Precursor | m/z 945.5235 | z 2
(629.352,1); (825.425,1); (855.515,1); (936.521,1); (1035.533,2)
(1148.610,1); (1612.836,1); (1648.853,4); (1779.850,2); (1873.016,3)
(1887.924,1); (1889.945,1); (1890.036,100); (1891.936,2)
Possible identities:
#1 KLHSYLIELNSSGSTIK	fairly high
Molecular formula: C84H140N22O27
Mass error: +3.5 ppm
Share of listed intensity explained: 91%
Species: Chryseobacterium nematophagum
Measured neutral mass: 1889.032 Da
Order not fixed by the main ion series: K1-L2, H3-Y5, E8-K17
Fragment ions: b(5) 629.35, b(7) 855.52, precursor-H2O 2+ 936.52, y(10) 1035.53, y(11) 1148.61, b(15)-H2O 1612.84, y(15) 1648.85, precursor 1890.04

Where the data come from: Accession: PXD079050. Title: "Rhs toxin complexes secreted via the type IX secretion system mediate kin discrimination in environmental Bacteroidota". The sample material stems from Chryseobacterium nematophagum. Overnight culture supernatants were filtered and proteins precipitated with TCA, then digested with trypsin by FASP. Peptides were run by nanoLC on a C18 Aurora column coupled to a timsTOF HT in DDA-PASEF mode. Experimental condition: material: culture supernatant (secreted proteins); genotype: wild type; time: overnight culture; extract: TCA precipitation. Proteins were proteolysed with trypsin. Measurements were performed with timsTOF HT as the instrument.